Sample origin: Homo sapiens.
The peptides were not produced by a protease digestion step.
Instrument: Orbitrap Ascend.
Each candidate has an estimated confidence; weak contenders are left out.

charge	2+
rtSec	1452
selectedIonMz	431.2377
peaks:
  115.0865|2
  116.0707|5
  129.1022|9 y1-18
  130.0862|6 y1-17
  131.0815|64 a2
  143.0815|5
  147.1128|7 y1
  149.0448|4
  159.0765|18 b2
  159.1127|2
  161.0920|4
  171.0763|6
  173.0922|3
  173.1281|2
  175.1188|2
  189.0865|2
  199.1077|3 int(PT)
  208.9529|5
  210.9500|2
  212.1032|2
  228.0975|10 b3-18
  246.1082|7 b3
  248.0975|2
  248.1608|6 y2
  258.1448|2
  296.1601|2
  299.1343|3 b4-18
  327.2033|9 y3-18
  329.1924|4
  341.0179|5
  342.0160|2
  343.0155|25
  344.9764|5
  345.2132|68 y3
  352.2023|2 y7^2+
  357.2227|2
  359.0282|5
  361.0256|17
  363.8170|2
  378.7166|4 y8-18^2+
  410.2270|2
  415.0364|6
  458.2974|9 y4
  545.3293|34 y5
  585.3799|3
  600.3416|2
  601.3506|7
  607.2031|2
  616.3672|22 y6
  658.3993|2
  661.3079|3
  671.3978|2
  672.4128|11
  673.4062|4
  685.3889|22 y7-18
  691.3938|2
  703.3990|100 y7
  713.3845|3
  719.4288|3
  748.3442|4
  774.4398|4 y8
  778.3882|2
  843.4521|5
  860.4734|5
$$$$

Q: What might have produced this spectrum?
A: SASASLPTK
Probability: 99%

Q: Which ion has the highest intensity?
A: m/z: 703.3990 | Ion: y7 | Description: the last 7 residues (SASLPTK), charge 1+

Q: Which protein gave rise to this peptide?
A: Forkhead box protein K2 (FOXK2, Q01167), residues 609 to 617.